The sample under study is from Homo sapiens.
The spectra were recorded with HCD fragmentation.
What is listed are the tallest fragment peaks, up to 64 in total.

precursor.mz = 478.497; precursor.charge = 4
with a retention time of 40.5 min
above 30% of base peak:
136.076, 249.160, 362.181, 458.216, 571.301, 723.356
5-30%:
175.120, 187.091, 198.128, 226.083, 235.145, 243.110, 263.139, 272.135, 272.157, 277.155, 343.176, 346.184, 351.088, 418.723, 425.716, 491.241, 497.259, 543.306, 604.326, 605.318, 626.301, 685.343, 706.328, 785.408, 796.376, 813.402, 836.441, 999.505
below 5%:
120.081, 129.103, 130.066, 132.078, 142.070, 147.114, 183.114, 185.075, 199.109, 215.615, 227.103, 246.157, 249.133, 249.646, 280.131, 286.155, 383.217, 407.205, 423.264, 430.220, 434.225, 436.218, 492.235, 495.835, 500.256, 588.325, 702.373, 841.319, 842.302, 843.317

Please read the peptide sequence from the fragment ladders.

With a charge of 4+, the precursor at m/z 478.497 amounts to 1909.959 Da as a neutral molecule.

From a start of water plus a proton (19.018), the y ions read from the C-terminal end:
y1 175.120: +156.102 = R
y2 246.157: +71.037 = A
y3 383.217: +137.060 = H
y4 497.259: +114.042 = N
y5 626.301: +129.042 = E
y6 723.356: +97.055 = P
y7 836.441: +113.085 = L/I
y8 999.505: +163.064 = Y
The whole peptide (MH+) lies 911.46 above the last y ion, matching a stretch of undetermined residues

With a proton (1.007) as the starting point, the b ladder from the N-terminus reads:
b2 272.135: +271.128 = a mass that would fit D + R
b3 458.216: +186.081 = W
b4 571.301: +113.085 = L/I
b5 685.343: +114.042 = N
b6 813.402: +128.059 = Q

Given the precursor mass, the b ion at 813.402 and the y ion at 999.505 break bonds that are 99.07 apart: V

Putting the steps together: (271.128 Da)WLNQVYLPENHAR. This is not a full sequence. Mass does not tell L from I, so L stands for either.

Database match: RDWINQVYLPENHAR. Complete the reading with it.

271.128 = RD (calculated 271.128)
Calculated mass 1909.955 Da; observed 1909.959 Da.

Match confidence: 0.99
Peaks accounted for:
  136.076 Y immonium
  175.120 y1
  199.109 internal-PE-CO
  227.103 internal-PE
  235.145 internal-VY-CO
  243.110 internal-NQ
  246.157 y2
  249.133 y4++
  249.160 internal-YL-CO
  263.139 internal-VY
  272.135 b2
  277.155 internal-YL
  286.155 b4++
  343.176 b5++
  362.181 y6++
  383.217 y3
  407.205 b6++
  418.723 y7++
  430.220 a3
  458.216 b3
  497.259 y4
  500.256 y8++
  543.306 a4
  571.301 b4
  626.301 y5
  685.343 b5
  706.328 y6-NH3
  723.356 y6
  785.408 a6
  796.376 b6-NH3
  813.402 b6
  836.441 y7
  999.505 y8